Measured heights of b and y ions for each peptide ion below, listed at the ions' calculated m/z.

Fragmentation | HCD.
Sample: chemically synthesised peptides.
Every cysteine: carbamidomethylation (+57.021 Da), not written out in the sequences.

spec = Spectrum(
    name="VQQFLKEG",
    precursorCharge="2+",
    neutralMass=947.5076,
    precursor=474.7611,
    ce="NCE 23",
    peaks=[(205.082, 7, "y2"), (228.134, 76, "b2"), (333.177, 20, "y3"), (356.193, 15, "b3"), (361.198, 3, "y6++"), (372.724, 2, "b6++"), (425.227, 20, "y7++"), (437.245, 18, "b7++"), (446.261, 10, "y4"), (503.261, 7, "b4"), (593.329, 28, "y5"), (616.345, 12, "b5"), (721.388, 100, "y6"), (744.440, 5, "b6"), (849.446, 8, "y7")]
)

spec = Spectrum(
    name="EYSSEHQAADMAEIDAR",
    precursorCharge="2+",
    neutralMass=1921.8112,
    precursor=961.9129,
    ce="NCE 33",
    peaks=[(175.119, 11, "y1"), (246.156, 100, "y2"), (293.113, 6, "b2"), (361.183, 10, "y3"), (380.145, 2, "b3"), (467.177, 2, "b4"), (474.267, 11, "y4"), (596.220, 2, "b5"), (603.310, 6, "y5"), (664.307, 24, "y12++"), (674.347, 10, "y6"), (725.283, 1, "b13++"), (728.828, 2, "y13++"), (733.279, 20, "b6"), (772.344, 6, "y14++"), (805.387, 32, "y7"), (815.860, 12, "y15++"), (861.337, 19, "b7"), (897.392, 5, "y16++"), (920.414, 20, "y8"), (932.374, 13, "b8"), (991.451, 31, "y9"), (1003.412, 7, "b9"), (1062.488, 57, "y10"), (1118.438, 9, "b10"), (1190.547, 34, "y11"), (1249.479, 2, "b11"), (1320.516, 3, "b12"), (1327.606, 17, "y12"), (1449.559, 3, "b13"), (1456.649, 1, "y13"), (1543.681, 2, "y14"), (1562.643, 1, "b14"), (1630.713, 2, "y15"), (1677.670, 5, "b15")]
)

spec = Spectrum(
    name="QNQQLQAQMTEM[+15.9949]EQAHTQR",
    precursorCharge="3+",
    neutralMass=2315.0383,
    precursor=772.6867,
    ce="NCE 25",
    peaks=[(175.119, 4, "y1"), (243.109, 8, "b2"), (371.167, 16, "b3"), (541.284, 7, "y4"), (612.321, 7, "y5"), (623.778, 6, "y10++"), (689.298, 19, "y11++"), (753.327, 23, "y12++"), (909.417, 100, "y15++"), (973.446, 47, "y16++"), (1037.476, 23, "y17++"), (1246.548, 5, "y10")]
)

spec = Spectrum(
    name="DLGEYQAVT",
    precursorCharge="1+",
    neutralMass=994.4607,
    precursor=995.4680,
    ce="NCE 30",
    peaks=[(229.118, 40, "b2"), (286.140, 63, "b3"), (415.182, 96, "b4"), (578.246, 39, "b5"), (706.304, 22, "b6"), (777.341, 100, "b7")]
)

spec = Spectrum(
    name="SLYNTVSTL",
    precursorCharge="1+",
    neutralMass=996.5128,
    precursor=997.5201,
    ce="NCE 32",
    peaks=[(201.123, 64, "b2"), (233.150, 15, "y2"), (320.182, 12, "y3"), (364.187, 61, "b3"), (419.250, 5, "y4"), (478.230, 41, "b4"), (579.277, 100, "b5"), (678.346, 21, "b6"), (765.378, 6, "b7")]
)

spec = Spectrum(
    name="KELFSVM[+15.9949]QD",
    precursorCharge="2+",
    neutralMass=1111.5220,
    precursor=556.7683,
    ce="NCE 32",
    peaks=[(134.045, 17, "y1"), (258.145, 26, "b2"), (262.103, 55, "y2"), (371.229, 32, "b3"), (409.139, 60, "y3"), (426.220, 14, "b7++"), (518.297, 41, "b4"), (605.329, 21, "b5"), (704.398, 100, "b6"), (851.433, 40, "b7")]
)

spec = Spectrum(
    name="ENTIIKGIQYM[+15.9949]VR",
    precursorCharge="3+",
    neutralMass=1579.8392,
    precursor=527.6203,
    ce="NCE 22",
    peaks=[(175.119, 2, "y1"), (244.093, 8, "b2"), (274.187, 2, "y2"), (292.647, 4, "y4++"), (345.140, 3, "b3"), (356.676, 9, "y5++"), (413.218, 2, "y6++"), (421.223, 5, "y3"), (441.729, 1, "y7++"), (499.287, 1, "b9++"), (505.776, 34, "y8++"), (562.318, 100, "y9++"), (584.286, 30, "y4"), (618.860, 31, "y10++"), (669.384, 38, "y11++"), (712.345, 17, "y5"), (726.406, 3, "y12++"), (882.450, 4, "y7")]
)

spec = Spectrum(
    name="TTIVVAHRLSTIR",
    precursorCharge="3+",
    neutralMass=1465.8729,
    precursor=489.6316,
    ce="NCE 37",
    peaks=[(175.119, 34, "y1"), (203.103, 19, "b2"), (288.203, 4, "y2"), (316.187, 2, "b3"), (373.238, 2, "y6++"), (389.251, 1, "y3"), (441.767, 9, "y7++"), (476.283, 4, "y4"), (477.286, 25, "y8++"), (526.820, 62, "y9++"), (576.354, 100, "y10++"), (589.367, 12, "y5"), (632.896, 74, "y11++"), (683.420, 13, "y12++"), (878.521, 1, "b8")]
)

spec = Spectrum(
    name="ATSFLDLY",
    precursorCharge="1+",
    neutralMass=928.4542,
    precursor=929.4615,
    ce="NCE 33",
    peaks=[(173.092, 63, "b2"), (182.081, 20, "y1"), (260.124, 37, "b3"), (295.165, 51, "y2"), (407.193, 75, "b4"), (520.277, 37, "b5"), (635.304, 100, "b6"), (748.388, 14, "b7")]
)

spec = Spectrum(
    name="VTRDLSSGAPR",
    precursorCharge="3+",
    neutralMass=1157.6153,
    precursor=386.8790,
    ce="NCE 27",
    peaks=[(136.589, 4, "y2++"), (172.108, 1, "y3++"), (175.119, 12, "y1"), (201.123, 7, "b2"), (236.629, 12, "b4++"), (244.135, 11, "y5++"), (272.172, 38, "y2"), (293.171, 2, "b5++"), (336.687, 3, "b6++"), (343.209, 18, "y3"), (357.224, 3, "b3"), (400.230, 90, "y4"), (472.251, 36, "b4"), (479.757, 17, "y9++"), (487.262, 87, "y5"), (530.281, 100, "y10++"), (574.294, 26, "y6"), (585.336, 30, "b5"), (672.367, 18, "b6"), (687.378, 1, "y7"), (759.400, 2, "b7"), (802.405, 1, "y8"), (816.421, 5, "b8")]
)

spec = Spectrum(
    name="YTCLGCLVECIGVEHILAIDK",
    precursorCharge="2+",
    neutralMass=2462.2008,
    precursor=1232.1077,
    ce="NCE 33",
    peaks=[(147.113, 16, "y1"), (262.140, 77, "y2"), (265.118, 18, "b2"), (375.224, 52, "y3"), (425.149, 88, "b3"), (446.261, 79, "y4"), (538.233, 19, "b4"), (559.345, 83, "y5"), (595.254, 15, "b5"), (672.429, 19, "y6"), (755.285, 12, "b6"), (809.488, 60, "y7"), (938.531, 31, "y8"), (1094.620, 100, "y10"), (1150.576, 22, "y20++"), (1207.704, 36, "y11"), (1367.735, 65, "y12"), (1496.778, 86, "y13"), (1595.846, 54, "y14"), (1708.930, 21, "y15"), (1925.982, 15, "y17")]
)